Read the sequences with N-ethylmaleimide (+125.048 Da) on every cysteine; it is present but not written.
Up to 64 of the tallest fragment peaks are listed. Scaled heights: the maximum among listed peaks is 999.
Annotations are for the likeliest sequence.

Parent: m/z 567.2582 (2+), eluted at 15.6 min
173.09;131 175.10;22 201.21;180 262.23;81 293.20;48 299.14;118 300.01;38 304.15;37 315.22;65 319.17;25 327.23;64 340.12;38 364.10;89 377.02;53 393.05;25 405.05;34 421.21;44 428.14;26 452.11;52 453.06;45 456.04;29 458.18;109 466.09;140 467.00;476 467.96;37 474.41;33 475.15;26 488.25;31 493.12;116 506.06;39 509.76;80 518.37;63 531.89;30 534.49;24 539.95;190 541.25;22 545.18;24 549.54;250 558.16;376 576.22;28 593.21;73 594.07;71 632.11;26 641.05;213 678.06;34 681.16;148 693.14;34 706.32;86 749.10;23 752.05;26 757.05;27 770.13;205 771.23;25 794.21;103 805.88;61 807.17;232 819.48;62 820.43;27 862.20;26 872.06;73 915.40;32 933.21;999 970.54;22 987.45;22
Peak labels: 173.09 a2, 175.10 y1, 201.21 b2, 364.10 b3, 377.02 y3, 458.18 y7-H2O^2, 467.00 y7^2, 475.15 b4-H2O, 493.12 b4, 539.95 y4, 558.16 prec-H2O^2, 576.22 b5-H2O, 641.05 y5, 752.05 y6-H2O, 757.05 b6, 770.13 y6, 771.23 y6 isotope, 872.06 b7, 933.21 y7
Possible sequences:
1. SIYETYDSR	99%
Molecular formula: C49H72N12O19
Monoisotopic mass: 1132.5037 Da
Precursor mass error: -1.6 ppm
Matched intensity: 56%
Bonds covered: 7 of 8
Measured neutral mass: 1132.502 Da

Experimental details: For digestion, trypsin was used. Instrument used: Orbitrap Fusion Lumos. Fragmentation used: CID. Expect fragment mass errors of up to 0.5 m/z.